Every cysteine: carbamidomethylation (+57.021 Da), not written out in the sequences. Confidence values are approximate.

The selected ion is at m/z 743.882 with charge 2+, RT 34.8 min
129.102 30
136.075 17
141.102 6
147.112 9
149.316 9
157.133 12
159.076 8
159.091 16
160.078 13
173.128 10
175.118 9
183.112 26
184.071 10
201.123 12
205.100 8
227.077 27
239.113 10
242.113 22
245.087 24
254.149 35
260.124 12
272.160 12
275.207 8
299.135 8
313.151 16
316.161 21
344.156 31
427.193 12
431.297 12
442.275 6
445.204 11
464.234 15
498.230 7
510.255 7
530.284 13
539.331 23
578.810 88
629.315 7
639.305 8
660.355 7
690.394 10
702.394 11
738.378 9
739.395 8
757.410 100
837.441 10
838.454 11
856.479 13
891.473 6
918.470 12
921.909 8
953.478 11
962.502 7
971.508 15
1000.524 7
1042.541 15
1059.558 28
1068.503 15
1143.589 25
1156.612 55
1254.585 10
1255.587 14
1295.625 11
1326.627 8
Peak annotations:
175.118	y1 +R
690.394	y6
891.473	y8 +SN
962.502	y9 +A
1059.558	y10 +P
530.284	y10++
1156.612	y11 +P
578.810	y11++
159.076	b2 +SA
260.124	b3 +T
1042.541	y10-NH3
242.113	b3-H2O
313.151	b4-H2O
1295.625	b14-NH3
254.149	int(TGI-H2O)
272.160	int(TGI)
299.135	int(SNP)
Peptide matches: {"SATAPPASNPFTGIR": "90%"}
Modified residues: none | Calculated mass: 1485.7576 Da | Precursor neutral mass: 1485.749 Da

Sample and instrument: Sample origin: Arabidopsis thaliana. The sample: material: whole seedlings; time: 11 days old. Protein digestion was performed with trypsin. Acquired on Orbitrap Fusion Lumos with HCD.